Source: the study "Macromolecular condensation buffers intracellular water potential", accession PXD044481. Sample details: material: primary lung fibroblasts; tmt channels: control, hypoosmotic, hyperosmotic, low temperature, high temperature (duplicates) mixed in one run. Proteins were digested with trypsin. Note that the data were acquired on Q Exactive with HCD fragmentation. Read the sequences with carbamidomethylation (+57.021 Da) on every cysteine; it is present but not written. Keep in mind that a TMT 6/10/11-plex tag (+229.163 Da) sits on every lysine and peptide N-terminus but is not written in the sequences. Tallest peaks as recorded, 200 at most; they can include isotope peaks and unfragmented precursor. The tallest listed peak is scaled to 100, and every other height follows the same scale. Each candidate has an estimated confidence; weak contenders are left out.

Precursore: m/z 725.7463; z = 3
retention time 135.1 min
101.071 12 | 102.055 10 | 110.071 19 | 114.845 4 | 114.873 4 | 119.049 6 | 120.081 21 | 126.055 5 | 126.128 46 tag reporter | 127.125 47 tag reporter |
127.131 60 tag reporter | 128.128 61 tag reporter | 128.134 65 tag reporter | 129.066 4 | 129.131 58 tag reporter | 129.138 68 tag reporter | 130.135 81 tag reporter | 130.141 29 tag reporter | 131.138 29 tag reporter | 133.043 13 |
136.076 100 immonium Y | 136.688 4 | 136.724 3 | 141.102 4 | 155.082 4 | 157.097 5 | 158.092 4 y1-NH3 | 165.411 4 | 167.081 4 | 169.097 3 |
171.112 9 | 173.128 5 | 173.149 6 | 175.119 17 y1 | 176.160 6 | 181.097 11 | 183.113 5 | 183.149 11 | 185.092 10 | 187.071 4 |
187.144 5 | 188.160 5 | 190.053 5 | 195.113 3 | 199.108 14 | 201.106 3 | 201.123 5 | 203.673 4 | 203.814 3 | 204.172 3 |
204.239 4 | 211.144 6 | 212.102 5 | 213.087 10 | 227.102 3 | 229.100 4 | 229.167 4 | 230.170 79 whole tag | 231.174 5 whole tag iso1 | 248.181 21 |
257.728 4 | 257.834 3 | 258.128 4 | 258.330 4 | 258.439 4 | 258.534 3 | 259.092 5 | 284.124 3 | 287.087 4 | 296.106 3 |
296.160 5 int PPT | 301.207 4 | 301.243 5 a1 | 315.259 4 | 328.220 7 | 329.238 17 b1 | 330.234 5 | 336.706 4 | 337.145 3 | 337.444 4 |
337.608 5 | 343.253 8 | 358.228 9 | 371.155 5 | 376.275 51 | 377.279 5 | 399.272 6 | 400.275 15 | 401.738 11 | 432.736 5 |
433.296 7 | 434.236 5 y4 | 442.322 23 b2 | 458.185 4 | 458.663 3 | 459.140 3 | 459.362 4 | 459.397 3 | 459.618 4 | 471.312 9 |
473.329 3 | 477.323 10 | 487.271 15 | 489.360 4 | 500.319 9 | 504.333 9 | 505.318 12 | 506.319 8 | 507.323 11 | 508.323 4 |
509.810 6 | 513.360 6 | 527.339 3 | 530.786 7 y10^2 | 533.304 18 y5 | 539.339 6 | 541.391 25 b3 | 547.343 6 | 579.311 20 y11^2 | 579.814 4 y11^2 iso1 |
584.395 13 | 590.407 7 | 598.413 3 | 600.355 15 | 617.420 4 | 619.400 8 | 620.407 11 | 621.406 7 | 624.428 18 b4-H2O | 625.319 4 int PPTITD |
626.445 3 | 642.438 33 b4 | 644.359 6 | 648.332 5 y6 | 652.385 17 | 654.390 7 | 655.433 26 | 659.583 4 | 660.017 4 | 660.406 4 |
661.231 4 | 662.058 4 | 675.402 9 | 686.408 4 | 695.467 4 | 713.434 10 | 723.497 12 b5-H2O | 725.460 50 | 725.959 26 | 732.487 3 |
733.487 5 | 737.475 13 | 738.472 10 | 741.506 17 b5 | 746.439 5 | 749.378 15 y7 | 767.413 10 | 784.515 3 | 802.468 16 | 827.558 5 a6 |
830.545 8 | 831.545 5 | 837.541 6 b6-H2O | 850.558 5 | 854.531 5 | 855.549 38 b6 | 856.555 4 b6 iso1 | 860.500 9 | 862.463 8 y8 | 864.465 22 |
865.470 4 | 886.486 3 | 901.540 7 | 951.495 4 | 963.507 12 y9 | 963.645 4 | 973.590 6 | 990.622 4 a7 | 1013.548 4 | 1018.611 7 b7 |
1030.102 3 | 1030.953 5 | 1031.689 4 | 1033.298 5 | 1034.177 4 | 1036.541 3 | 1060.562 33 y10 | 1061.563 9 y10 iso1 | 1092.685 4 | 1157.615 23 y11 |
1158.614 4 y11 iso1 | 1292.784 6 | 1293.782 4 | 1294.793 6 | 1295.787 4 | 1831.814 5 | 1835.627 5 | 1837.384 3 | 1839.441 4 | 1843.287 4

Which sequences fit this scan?
VLVTVNYPPTITDVTSAR, high, 99%